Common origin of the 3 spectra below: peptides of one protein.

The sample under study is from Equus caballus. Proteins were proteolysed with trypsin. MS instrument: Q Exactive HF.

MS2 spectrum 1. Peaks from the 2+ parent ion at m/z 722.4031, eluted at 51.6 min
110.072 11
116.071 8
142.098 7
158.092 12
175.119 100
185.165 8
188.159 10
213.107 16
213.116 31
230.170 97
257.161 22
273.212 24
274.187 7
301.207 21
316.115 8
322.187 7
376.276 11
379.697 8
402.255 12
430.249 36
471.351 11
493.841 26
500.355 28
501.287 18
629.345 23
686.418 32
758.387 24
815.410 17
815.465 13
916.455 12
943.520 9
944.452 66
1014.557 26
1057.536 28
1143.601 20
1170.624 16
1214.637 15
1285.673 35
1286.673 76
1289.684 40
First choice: [TMT6plex]-AEAQEGELLVR
Conf.: very strong, 99%
Peak identities:
110.072 11 ?
116.071 8 ?
142.098 7 ?
158.092 12 y1-NH3
175.119 100 y1
185.165 8 ?
188.159 10 ?
213.107 16 ?
213.116 31 ?
230.170 97 intact tag
257.161 22 y2-NH3
273.212 24 a1
274.187 7 y2
301.207 21 b1
316.115 8 int EGE
322.187 7 ?
376.276 11 ?
379.697 8 ?
402.255 12 a2
430.249 36 b2
471.351 11 ?
493.841 26 ?
500.355 28 y4
501.287 18 b3
629.345 23 b4
686.418 32 y6
758.387 24 b5
815.410 17 b6
815.465 13 y7
916.455 12 a7
943.520 9 y8
944.452 66 b7
1014.557 26 y9
1057.536 28 b8
1143.601 20 y10
1170.624 16 b9
1214.637 15 ?
1285.673 35 ?
1286.673 76 ?
1289.684 40 ?

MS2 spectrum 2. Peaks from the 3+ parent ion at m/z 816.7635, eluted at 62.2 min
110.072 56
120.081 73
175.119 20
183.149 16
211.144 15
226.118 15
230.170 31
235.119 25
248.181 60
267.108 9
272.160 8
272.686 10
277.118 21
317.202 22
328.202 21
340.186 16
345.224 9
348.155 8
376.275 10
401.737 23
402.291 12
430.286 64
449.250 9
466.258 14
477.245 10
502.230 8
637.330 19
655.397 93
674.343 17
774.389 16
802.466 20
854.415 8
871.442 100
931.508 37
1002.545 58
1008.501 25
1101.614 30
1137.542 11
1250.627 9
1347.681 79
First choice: [TMT6plex]-SLPQFEAVPLEHPHYEVAR
Conf.: very strong, 99%
Peak identities:
110.072 56 Imm-H
120.081 73 Imm-F
175.119 20 y1
183.149 16 int LP-CO
211.144 15 int LP
226.118 15 int PQ
230.170 31 intact tag
235.119 25 int HP
248.181 60 ?
267.108 9 int EH
272.160 8 ?
272.686 10 ?
277.118 21 int FE
317.202 22 b1
328.202 21 ?
340.186 16 int PLE
345.224 9 y3
348.155 8 int FEA
376.275 10 ?
401.737 23 ?
402.291 12 a2
430.286 64 b2
449.250 9 ?
466.258 14 ?
477.245 10 int PLEH
502.230 8 int PQFE
637.330 19 y5
655.397 93 b4
674.343 17 y11++
774.389 16 y6
802.466 20 b5
854.415 8 y7-NH3
871.442 100 y7
931.508 37 b6
1002.545 58 b7
1008.501 25 y8
1101.614 30 b8
1137.542 11 y9
1250.627 9 y10
1347.681 79 y11

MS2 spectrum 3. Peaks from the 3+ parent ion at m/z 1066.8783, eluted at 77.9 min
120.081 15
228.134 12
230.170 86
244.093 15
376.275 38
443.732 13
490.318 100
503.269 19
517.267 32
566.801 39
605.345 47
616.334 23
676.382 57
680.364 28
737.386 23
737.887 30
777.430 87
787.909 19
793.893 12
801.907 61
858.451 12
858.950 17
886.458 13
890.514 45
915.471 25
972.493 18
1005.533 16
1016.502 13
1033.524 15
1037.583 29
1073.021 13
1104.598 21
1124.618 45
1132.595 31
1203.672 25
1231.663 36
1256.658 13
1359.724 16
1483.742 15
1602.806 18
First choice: [TMT6plex]-REEQNFVVQNEINNMSFLTADNK[TMT6plex]
Conf.: very strong, 99%
Peak identities:
120.081 15 Imm-F
228.134 12 int VQ
230.170 86 intact tag
244.093 15 int NE
376.275 38 y1
443.732 13 b5++
490.318 100 y2
503.269 19 ?
517.267 32 b6++
566.801 39 b7++
605.345 47 y3
616.334 23 b8++
676.382 57 y4
680.364 28 b9++
737.386 23 b10++
737.887 30 b10++ 13C
777.430 87 y5
787.909 19 ?
793.893 12 ?
801.907 61 b11++
858.451 12 b12++
858.950 17 b12++ 13C
886.458 13 b5
890.514 45 y6
915.471 25 b13++
972.493 18 b14++
1005.533 16 a6
1016.502 13 b6-NH3
1033.524 15 b6
1037.583 29 y7
1073.021 13 b16-NH3++
1104.598 21 a7
1124.618 45 y8
1132.595 31 b7
1203.672 25 a8
1231.663 36 b8
1256.658 13 ?
1359.724 16 b9
1483.742 15 y11
1602.806 18 b11

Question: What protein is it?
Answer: Ryanodine receptor 1 (RYR1, A0A3Q2ID92).